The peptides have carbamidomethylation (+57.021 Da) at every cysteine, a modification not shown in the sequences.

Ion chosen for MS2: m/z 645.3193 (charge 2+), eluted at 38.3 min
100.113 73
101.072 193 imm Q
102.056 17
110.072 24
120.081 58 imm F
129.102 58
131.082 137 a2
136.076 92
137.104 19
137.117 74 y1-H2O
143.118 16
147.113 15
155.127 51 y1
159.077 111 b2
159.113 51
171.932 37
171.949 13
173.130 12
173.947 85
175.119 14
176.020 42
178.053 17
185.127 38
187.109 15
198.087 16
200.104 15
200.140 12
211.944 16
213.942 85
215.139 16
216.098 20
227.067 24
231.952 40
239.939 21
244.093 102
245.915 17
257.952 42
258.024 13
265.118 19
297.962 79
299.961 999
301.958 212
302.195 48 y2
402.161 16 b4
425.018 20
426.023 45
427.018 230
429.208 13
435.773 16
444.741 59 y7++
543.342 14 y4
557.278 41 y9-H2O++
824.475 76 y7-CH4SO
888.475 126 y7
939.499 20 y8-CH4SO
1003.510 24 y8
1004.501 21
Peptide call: SAQDPTM(+15.99)LQFK(+8.01)
Confidence: 99%
Molecular formula: C49[13C]6H88N12[15N]2O19S; Precursor error: +2.1 ppm; Share of listed intensity explained: 28%; Bond coverage: 6 of 10; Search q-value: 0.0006; Protein: Cingulin (CGN, Q9P2M7); Residues the ladder does not order: S1-A2, P5-M7, L8-Q9

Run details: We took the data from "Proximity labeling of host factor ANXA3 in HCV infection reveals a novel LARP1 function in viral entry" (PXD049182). Sample conditions: organism: Homo sapiens; hepatitis C virus; strain: Huh7.5; material: cell lysate streptavidin pull-down; extract: biotinylated proteins, streptavidin enrichment, in-gel trypsin digest. The proteins underwent trypsin digestion. Mass spectrometer Q Exactive, fragmentation HCD.